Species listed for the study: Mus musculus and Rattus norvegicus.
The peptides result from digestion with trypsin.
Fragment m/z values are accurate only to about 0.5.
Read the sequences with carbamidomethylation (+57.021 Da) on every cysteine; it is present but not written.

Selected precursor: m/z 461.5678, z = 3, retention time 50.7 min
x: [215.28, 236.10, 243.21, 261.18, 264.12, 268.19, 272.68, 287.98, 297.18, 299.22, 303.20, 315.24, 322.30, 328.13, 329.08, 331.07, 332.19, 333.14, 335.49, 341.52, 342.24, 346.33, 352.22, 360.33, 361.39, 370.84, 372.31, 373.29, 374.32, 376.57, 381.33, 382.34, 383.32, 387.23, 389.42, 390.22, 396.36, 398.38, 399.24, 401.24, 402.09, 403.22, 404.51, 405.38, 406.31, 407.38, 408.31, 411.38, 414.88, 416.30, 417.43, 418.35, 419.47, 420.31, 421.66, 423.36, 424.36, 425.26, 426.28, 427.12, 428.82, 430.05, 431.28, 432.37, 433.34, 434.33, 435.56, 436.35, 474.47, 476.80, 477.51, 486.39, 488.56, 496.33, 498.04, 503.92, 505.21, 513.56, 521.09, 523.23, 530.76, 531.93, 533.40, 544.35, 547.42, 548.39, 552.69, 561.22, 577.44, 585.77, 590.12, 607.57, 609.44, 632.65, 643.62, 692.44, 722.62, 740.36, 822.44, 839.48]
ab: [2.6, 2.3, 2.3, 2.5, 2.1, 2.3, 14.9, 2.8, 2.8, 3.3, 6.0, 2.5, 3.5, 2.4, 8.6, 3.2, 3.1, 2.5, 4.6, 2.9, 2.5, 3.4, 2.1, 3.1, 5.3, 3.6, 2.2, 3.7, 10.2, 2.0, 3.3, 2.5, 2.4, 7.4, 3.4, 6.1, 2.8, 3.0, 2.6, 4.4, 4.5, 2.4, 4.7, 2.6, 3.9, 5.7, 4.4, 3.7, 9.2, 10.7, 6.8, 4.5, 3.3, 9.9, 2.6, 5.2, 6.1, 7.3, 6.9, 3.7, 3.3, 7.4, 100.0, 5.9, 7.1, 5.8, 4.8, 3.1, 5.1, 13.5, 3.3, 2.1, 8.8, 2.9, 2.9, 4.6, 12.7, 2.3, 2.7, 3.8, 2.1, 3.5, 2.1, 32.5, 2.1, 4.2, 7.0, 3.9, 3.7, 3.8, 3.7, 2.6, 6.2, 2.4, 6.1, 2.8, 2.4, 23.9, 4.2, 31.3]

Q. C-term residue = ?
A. Arginine, written R.

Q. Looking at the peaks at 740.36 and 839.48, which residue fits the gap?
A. Subtraction gives 99.12, which matches the residue mass of valine (V) (99.07).

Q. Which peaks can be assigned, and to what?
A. {"272.68": "y5²⁺", "303.20": "y2", "374.32": "y3", "420.31": "b7²⁺", "431.28": "y4", "432.37": "y4 13C", "476.80": "b8²⁺", "505.21": "b9²⁺", "544.35": "y5", "740.36": "b6", "839.48": "b7"}

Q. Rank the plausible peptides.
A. FSNYPMVLGAQR (0.99)